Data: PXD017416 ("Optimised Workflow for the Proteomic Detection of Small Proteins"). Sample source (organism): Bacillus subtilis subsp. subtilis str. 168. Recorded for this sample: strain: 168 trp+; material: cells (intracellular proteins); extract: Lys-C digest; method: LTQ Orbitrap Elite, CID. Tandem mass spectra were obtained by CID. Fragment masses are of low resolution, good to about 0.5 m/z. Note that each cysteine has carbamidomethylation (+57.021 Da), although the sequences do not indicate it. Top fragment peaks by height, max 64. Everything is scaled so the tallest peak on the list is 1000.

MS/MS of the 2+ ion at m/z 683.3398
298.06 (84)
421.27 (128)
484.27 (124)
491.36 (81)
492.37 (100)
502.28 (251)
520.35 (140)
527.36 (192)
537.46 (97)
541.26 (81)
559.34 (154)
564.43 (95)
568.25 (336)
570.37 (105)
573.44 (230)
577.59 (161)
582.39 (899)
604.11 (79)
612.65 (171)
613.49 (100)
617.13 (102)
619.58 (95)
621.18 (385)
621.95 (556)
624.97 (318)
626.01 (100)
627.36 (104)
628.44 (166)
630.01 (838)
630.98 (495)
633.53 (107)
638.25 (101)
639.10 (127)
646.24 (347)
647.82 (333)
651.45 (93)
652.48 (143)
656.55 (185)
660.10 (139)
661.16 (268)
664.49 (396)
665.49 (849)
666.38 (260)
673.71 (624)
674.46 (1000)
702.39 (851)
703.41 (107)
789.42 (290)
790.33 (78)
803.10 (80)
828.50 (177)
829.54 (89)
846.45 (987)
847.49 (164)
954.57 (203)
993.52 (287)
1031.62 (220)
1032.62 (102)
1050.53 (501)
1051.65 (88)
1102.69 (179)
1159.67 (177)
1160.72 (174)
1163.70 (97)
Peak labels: 674.46 -> precursor-18^2+, 846.45 -> y9, 582.39 -> y12^2+, 702.39 -> y7, 1050.53 -> y11, 664.49 -> b7, 789.42 -> y8, 993.52 -> y10, 502.28 -> b5-18, 1031.62 -> b10, 1102.69 -> b11, 1159.67 -> b12, 847.49 -> y9 M+1, 559.34 -> b6-18, 520.35 -> b5, 703.41 -> y7 M+1, 1032.62 -> b10 M+1, 492.37 -> a5, 1163.70 -> y12, 1051.65 -> y11 M+1, 491.36 -> y5, 790.33 -> y8 M+1
First choice: TTIGFGSPNRAGTS
Confidence: confident
Intensity explained: 43%
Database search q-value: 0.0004
Taxon: Bacillus subtilis
Stretches of unproven order: P8-N9, T13-S14